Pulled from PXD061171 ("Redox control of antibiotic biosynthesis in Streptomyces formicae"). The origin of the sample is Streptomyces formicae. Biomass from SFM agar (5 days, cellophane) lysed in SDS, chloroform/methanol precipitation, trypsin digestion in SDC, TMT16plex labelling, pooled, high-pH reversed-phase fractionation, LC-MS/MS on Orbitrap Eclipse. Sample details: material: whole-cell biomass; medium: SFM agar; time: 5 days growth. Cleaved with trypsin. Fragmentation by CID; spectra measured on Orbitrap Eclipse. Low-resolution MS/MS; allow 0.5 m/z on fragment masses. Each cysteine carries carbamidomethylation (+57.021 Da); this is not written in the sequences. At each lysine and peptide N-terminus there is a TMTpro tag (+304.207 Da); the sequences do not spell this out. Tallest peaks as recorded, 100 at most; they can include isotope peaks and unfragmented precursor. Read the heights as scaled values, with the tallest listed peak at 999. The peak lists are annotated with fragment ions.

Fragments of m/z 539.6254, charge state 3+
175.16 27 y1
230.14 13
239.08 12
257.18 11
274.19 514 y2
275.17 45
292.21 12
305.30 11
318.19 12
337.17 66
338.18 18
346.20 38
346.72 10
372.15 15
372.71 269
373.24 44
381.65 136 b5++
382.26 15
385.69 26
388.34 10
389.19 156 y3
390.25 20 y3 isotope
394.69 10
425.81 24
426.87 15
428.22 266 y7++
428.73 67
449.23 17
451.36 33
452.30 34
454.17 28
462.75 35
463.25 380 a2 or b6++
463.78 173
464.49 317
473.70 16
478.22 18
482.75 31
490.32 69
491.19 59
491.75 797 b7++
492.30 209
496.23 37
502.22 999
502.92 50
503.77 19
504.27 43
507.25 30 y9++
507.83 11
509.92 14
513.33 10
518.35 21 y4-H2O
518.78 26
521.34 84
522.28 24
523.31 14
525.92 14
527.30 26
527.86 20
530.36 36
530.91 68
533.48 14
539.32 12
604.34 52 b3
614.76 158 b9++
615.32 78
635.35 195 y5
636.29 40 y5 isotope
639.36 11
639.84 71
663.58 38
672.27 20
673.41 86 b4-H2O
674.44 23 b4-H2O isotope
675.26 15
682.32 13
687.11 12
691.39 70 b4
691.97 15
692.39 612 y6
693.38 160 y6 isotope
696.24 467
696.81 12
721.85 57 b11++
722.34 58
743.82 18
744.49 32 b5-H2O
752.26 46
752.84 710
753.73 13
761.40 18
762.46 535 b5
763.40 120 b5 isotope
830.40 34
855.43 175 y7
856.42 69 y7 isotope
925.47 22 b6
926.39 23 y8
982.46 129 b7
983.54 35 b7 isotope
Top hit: ADLSAYGVFDVR
Probability: 99%
Other contenders: none close
Modified residues: only the fixed ones; Chemical formula: C67[13C]7H114N16[15N]2O22; Bonds covered: 8 of 11; Protein: UTP--glucose-1-phosphate uridylyltransferase (KY5_0696c, A0A291Q2M0); Protein positions: 169-180; Precursor neutral mass: 1615.854 Da; Stretches of unproven order: A1-L3, V8-F9